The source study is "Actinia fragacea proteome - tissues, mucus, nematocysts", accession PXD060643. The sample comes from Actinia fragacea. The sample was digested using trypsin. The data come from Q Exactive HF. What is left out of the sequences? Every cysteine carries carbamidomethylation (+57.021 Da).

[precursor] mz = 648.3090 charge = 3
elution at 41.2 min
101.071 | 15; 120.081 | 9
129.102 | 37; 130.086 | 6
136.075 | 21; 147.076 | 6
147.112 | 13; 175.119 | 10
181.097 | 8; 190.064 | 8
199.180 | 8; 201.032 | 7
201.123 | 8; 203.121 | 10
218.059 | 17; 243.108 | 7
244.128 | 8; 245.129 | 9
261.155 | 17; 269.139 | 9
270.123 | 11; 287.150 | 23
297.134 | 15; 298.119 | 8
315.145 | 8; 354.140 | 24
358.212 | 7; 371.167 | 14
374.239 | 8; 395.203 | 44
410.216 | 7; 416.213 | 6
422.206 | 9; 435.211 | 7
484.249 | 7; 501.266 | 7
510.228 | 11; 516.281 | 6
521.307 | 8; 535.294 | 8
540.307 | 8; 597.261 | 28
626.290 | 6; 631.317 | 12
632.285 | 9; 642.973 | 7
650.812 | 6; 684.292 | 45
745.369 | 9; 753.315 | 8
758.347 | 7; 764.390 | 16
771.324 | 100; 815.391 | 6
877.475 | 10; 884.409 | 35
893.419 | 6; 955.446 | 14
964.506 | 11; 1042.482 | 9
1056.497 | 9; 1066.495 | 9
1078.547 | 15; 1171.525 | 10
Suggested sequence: QWISEKDTALSSSDYGR
Match probability: 99%
Mods: none
Elemental formula: C83H127N23O31
Monoisotopic mass: 1941.9068 Da
Matched intensity: 53%
From protein: Spectrin alpha chain, non-erythrocytic 1-like (LOC116308157, A0A6P8J9G7)
Protein positions: 1194-1210
Observed mass: 1941.905 Da
Stretches of unproven order: Q1-W2, S4-K6, Y15-G16
Annotation: a_1 = 101.07, imm. Y = 136.08, y_1 = 175.12, internal IS = 201.12, internal KD = 244.13, a_2 = 287.15, b_2-H2O = 297.13, b_2-NH3 = 298.12, b_2 = 315.15, y_3 = 395.20, b_3-H2O = 410.22, internal KDTA = 416.21, b_7-H2O^2 = 435.21, y_4 = 510.23, y_5 = 597.26, b_5-H2O = 626.29, y_6 = 684.29, y_7-H2O = 753.32, y_14^2 = 758.35, y_7 = 771.32, y_8 = 884.41, y_9 = 955.45, b_9-NH3 = 1042.48, y_10 = 1056.50, y_11 = 1171.53